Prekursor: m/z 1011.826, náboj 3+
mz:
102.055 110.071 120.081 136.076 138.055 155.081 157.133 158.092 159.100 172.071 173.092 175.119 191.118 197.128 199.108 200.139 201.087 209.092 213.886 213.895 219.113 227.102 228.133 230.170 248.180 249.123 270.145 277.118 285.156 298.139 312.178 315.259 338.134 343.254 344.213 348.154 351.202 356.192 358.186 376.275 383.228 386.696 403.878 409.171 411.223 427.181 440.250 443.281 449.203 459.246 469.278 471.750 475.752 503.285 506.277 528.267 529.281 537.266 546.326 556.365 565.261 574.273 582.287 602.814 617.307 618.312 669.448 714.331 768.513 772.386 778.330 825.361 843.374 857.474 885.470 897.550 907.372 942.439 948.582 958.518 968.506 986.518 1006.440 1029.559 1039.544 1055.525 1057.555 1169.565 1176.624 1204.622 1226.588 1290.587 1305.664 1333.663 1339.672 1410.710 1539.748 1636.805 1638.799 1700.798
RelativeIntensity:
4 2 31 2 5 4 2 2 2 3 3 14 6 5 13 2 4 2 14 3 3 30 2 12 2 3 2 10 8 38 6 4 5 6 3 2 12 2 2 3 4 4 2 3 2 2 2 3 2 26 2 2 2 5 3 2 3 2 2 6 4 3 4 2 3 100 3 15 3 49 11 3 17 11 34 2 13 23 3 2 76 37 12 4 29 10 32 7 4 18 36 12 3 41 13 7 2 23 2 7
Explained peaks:
y1 +R: 175.12
y2 +H: 312.18
y3 +F: 459.25
y4 +D: 574.27
y6 +GM[Oxidation]: 778.33
y7 +E: 907.37
y8 +V: 1006.44
y11 +GNL: 1290.59
y15: 1700.80
b1 +[TMT6plex]-I: 343.25
b2 +C[Carbamidomethyl]: 503.29
b3 +D: 618.31
b5 +PG: 772.39
b6 +L: 885.47
b7 +T: 986.52
b8 +A: 1057.56
b9 +F: 1204.62
b10 +E: 1333.66
y1-NH3: 158.09
y6-CH4SO: 714.33
y7-CH4SO: 843.37
y8-CH4SO: 942.44
y9-CH4SO: 1055.53
y10-CH4SO: 1169.57
y11-CH4SO: 1226.59
y12-CH4SO: 1339.67
y13-CH4SO: 1410.71
y14-CH4SO: 1539.75
y15-CH4SO: 1636.81
b7-H2O: 968.51
b8-H2O: 1039.54
a1: 315.26
a6: 857.47
a7: 958.52
a8: 1029.56
a9: 1176.62
a10: 1305.66
internal PG: 155.08
internal GN: 172.07
internal TA: 173.09
internal AF-CO: 191.12
internal EP-CO: 199.11
internal NL-CO: 200.14
internal EA: 201.09
internal EP-H2O: 209.09
internal AF: 219.11
internal EP: 227.10
internal NL: 228.13
internal FE-CO: 249.12
internal FE: 277.12
internal LGN: 285.16
internal PEA: 298.14
internal AFE: 348.15
internal ALGN: 356.19
internal PEAL: 411.22
internal EPEA: 427.18
internal PGLTA: 440.25
internal TAFE: 449.20
internal PEALGN: 582.29
Imm-E: 102.06
Imm-H: 110.07
Imm-F: 120.08
whole tag: 230.17
Leading candidate: [TMT6plex]-IC[Carbamidomethyl]DPGLTAFEPEALGNLVEGM[Oxidation]DFHR
Probability correct: 0.99
Other possibilities: none
Mods: a TMT 6/10/11-plex tag on the N-terminus, carbamidomethylation on C2 and oxidation on M21 | Elemental formula: C130[13C]4H206N33[15N]O42S2 | Explained intensity: 88% | Backbone bonds with an ion: 17 of 24 | Protein match: Calcium/calmodulin-dependent protein kinase type II subunit delta (CAMK2D, Q13557) | Measured neutral mass: 3032.456 Da

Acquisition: The material is from Homo sapiens. Experimental condition: material: esophageal biopsy; multiplexed: Barrett's esophagus, paired adjacent normal and non-Barrett's control biopsies. Enzymatic digestion was performed using trypsin. Spectra from Q Exactive HF-X. Where isotope peaks gave a fragment's charge, it was converted to its singly charged m/z.